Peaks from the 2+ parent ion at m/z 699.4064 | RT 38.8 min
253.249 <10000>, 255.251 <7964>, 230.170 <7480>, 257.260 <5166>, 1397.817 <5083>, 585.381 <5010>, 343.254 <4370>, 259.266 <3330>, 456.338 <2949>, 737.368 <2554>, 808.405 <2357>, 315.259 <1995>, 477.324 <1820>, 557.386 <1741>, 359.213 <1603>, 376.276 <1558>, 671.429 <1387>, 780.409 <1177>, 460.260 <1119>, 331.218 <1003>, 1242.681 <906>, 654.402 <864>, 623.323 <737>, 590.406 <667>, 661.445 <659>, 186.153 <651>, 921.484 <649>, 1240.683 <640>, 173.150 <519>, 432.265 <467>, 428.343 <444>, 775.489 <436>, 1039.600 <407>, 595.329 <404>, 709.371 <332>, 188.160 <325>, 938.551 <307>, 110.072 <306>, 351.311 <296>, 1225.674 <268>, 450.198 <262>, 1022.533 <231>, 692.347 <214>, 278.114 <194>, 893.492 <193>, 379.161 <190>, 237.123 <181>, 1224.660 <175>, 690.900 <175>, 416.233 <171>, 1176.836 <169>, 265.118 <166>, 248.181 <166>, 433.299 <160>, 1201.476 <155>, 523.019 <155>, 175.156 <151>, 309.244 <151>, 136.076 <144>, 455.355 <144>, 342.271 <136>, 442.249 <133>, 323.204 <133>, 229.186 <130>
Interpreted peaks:
ion	m/z
y1 +K[TMT6plex]	376.28
y2 +T	477.32
y3 +I	590.41
y4 +A	661.45
y5 +N	775.49
y6 +Y	938.55
y7 +T	1039.60
b1 +[TMT6plex]-E	359.21
b2 +T	460.26
b3 +Y	623.32
b4 +N	737.37
b5 +A	808.41
b6 +I	921.48
b7 +T	1022.53
b2-H2O	442.25
a1	331.22
a2	432.27
a3	595.33
a4	709.37
a5	780.41
a6	893.49
internal TYN	379.16
internal TYNA	450.20
imm Y	136.08
cleaved tag	230.17
Proposed peptide: [TMT6plex]-ETYNAITK[TMT6plex]
Confidence: 99%
Other possibilities: none
Modifications: a TMT 6/10/11-plex tag on the N-terminus and a TMT 6/10/11-plex tag on K8
Precursor mass error: +1.1 ppm
Cleavages seen: 7 of 7
Protein's organism: Pisum sativum
Residues the ladder does not order: none

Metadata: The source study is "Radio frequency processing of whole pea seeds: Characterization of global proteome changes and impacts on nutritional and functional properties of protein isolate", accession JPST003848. Sample origin: Lathyrus oleraceus subsp. oleraceus. Recorded for this sample: material: seed protein isolate. Cleavage enzyme: trypsin. Tandem mass spectra were obtained on Q Exactive.